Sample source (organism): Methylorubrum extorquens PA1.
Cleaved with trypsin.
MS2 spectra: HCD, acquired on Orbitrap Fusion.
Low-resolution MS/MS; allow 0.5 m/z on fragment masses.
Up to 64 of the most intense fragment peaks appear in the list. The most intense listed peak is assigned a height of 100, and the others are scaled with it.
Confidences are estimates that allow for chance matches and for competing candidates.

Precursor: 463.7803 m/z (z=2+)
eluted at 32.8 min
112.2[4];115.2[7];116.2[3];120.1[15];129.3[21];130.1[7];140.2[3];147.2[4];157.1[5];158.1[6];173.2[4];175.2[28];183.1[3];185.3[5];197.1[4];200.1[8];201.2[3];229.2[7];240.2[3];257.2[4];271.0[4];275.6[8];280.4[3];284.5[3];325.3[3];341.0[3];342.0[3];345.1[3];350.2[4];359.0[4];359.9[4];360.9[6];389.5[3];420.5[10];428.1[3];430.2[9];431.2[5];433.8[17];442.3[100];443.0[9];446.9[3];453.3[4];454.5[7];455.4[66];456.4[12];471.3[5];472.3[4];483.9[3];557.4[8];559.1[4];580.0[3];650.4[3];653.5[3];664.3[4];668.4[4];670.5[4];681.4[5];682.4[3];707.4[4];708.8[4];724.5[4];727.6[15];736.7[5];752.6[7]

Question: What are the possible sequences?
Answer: {"[Carbamyl]-RGITPLAR": 0.85}

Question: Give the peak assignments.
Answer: 175.2: y_1, 240.2: b_2-NH3, 257.2: b_2, 453.3: b_4-H2O, 456.4: y_4, 471.3: b_4, 557.4: y_5, 670.5: y_6, 681.4: b_6, 727.6: y_7, 752.6: b_7

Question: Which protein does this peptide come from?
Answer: Beta-ketothiolase (KEC54_19050, A0AAX3WAP5), residues 269 to 276 (shared; other genes: 1).

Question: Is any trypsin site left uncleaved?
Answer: 1 skipped, after R1.